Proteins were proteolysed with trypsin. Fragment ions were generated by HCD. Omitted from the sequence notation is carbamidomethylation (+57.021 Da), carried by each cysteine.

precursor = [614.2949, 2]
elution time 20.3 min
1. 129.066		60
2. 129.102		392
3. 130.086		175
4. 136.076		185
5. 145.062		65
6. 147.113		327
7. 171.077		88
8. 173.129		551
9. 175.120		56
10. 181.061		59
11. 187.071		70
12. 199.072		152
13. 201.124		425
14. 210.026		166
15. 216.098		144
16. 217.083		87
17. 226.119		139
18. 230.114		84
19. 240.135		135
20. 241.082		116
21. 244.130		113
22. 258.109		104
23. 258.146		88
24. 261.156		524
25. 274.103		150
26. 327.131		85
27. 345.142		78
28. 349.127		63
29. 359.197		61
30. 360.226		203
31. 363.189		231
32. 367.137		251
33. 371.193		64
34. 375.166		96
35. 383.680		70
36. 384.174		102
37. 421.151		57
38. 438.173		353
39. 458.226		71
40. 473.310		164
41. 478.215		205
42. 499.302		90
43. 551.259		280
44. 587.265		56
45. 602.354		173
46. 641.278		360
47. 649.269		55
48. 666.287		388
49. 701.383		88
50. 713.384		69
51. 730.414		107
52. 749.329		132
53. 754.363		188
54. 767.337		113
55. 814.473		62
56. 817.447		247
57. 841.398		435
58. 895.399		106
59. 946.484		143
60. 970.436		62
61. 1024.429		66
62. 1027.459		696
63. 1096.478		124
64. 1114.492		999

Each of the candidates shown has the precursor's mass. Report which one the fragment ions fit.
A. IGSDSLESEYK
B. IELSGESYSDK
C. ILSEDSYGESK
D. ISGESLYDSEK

D, which is ISGESLYDSEK. In terms of matched b and y ions, the counts are 4 for A, 2 for B, 3 for C and 11 for D.

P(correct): 0.99
Peak labels: 129.102 (y(1)-H2O), 130.086 (y(1)-NH3), 136.076 (imm Y), 145.062 (internal SG), 147.113 (y(1)), 173.129 (a(2)), 187.071 (internal GE), 199.072 (internal ES-H2O), 201.124 (b(2)), 217.083 (internal ES), 240.135 (b(3)-H2O), 258.146 (b(3)), 274.103 (internal SGE), 363.189 (y(3)), 478.215 (y(4)), 641.278 (y(5)), 754.363 (y(6)), 841.398 (y(7)), 970.436 (y(8)), 1027.459 (y(9)), 1096.478 (y(10)-H2O), 1114.492 (y(10))
Likely also present: DNHALDTQESQELVNK, 3+, precursor 614.30. Ions: 261.156 (y(2)), 360.226 (y(3)), 367.137 (b(3)), 438.173 (b(4)), 473.310 (y(4)), 551.259 (b(5)), 602.354 (y(5)), 666.287 (b(6)), 730.414 (y(6)), 767.337 (b(7)), 817.447 (y(7)), 895.399 (b(8)), 946.484 (y(8)), 1024.429 (b(9))